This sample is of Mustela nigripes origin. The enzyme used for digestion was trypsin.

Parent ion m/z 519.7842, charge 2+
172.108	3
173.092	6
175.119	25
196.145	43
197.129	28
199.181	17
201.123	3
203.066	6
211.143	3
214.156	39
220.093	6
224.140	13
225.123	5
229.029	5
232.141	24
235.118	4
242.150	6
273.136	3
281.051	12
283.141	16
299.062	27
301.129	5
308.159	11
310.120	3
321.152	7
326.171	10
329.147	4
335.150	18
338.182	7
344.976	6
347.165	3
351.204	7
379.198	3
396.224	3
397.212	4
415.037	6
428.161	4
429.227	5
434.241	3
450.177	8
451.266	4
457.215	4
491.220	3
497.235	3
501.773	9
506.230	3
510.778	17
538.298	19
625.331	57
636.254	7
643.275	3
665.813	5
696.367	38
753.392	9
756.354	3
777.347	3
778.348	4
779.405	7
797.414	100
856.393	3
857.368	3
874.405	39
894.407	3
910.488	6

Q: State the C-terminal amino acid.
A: Arginine, R.

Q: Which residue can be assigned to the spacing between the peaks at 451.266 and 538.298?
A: With a residue mass of 87.032, serine (S) matches the gap of 87.032.

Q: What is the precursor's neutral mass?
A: Result 1037.554 Da; calc: (m/z − 1.00728) × 2.

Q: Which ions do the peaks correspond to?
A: 173.092 internal TA | 175.119 y1+ | 201.123 internal SI | 214.156 a2+ | 224.140 b2-H2O+ | 225.123 b2-NH3+ | 242.150 b2+ | 321.152 y2-NH3+ | 326.171 b3-NH3+ | 338.182 y2+ | 396.224 b4-H2O+ | 397.212 b4-NH3+ | 434.241 y3-NH3+ | 451.266 y3+ | 510.778 p-H2O++ | 538.298 y4+ | 625.331 y5+ | 696.367 y6+ | 779.405 y7-H2O+ | 797.414 y7+

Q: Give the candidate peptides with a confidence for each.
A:
  QITASSIYR - 0.99

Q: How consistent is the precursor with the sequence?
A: The calculated m/z equals 519.7826; accordingly, the error equals +3.2 ppm.

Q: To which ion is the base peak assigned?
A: The signal at m/z 797.414 corresponds to y7+, namely the last 7 residues (TASSIYR), charge 1+.

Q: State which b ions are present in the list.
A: b2.